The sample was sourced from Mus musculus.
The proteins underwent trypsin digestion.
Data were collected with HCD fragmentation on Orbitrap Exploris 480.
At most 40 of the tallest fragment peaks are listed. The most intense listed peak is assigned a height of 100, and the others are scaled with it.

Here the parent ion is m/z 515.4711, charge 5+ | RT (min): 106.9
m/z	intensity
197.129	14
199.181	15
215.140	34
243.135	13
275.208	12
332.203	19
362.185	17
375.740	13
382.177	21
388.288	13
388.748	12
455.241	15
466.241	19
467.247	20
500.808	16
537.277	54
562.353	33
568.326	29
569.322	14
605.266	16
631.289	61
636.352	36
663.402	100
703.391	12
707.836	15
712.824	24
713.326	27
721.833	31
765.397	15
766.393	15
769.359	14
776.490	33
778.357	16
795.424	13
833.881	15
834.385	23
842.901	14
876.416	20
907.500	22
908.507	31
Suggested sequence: EIHQDWANREYIEIITSSIKK
Confidence: 90%
Bonds covered: 9 of 20
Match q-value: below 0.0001
Protein: Protein BRICK1 (Brk1, Q91VR8)
Residues: 11-31
Precursor neutral mass: 2572.319 Da
Fragment assignments: [(215.140, "a2"), (243.135, "b2"), (275.208, "y2"), (332.203, "y6++"), (362.185, "b3-H2O"), (388.288, "y3"), (388.748, "y7++"), (500.808, "y9-H2O++"), (562.353, "y5"), (605.266, "b5-H2O"), (631.289, "b10-H2O++"), (663.402, "y6"), (703.391, "y12-H2O++"), (712.824, "b11-H2O++"), (713.326, "b11-NH3++"), (721.833, "b11++"), (769.359, "b12-H2O++"), (776.490, "y7"), (778.357, "b12++"), (833.881, "b13-H2O++"), (834.385, "b13-NH3++"), (842.901, "b13++")]
Looks chimeric with: LGFHLPLEVAYQR/3 at m/z 514.95, with b4 455.241, y3 466.241, y4 537.277, b5 568.326, y5 636.352, b8 907.500